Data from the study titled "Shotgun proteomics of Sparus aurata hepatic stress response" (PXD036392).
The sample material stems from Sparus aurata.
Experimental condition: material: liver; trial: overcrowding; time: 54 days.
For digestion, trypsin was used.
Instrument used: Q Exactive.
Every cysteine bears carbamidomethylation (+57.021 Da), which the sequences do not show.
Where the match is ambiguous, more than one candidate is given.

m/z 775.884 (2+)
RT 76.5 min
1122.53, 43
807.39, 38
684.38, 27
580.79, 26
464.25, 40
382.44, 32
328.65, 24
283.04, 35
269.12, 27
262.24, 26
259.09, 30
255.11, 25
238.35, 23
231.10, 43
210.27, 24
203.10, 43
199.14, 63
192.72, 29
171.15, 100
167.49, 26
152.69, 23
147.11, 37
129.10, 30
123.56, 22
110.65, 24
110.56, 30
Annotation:
147.11 → y(1) +K
464.25 → y(4) +SMV
807.39 → y(7) +DDI
1122.53 → y(10) +SEV
199.14 → b(2) +VV
129.10 → y(1)-H2O
171.15 → a(2)
ID: VVTESEVDDISMVK (probable, 90%)
Mods: none
Formula: C65H111N15O26S
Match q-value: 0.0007
Organism: Sparus aurata